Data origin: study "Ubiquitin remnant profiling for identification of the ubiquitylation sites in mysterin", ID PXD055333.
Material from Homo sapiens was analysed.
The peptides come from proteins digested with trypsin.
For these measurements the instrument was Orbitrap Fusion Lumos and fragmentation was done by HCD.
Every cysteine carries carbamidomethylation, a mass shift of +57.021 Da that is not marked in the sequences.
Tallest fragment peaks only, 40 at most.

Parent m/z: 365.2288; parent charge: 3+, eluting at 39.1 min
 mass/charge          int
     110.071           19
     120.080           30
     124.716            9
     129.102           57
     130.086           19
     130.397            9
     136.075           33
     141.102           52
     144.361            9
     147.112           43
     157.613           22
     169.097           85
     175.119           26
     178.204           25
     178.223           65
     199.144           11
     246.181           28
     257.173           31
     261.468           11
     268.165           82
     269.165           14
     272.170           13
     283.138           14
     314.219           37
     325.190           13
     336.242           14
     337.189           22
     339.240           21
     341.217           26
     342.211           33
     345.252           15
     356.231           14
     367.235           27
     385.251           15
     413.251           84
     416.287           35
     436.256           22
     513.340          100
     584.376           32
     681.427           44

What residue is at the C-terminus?
Lysine, i.e. K.

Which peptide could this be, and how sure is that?
K(+114.04)VAPAPAVVK
Est. probability: 99%
Lower-ranked matches: none close

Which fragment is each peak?
129.10,y1-18
130.09,y1-17
141.10,int. AP-28
147.11,y1
169.10,int. AP
199.14,int. VV
246.18,y2
257.17,y5^2
268.17,int. VAP
314.22,a2
325.19,b2-17
337.19,int. APAP
341.22,y7^2
342.21,b2
345.25,y3
367.24,int. PAVV
385.25,a3
413.25,b3
416.29,y4
436.26,int. PAPAV
513.34,y5
584.38,y6
681.43,y7

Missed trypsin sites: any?
None.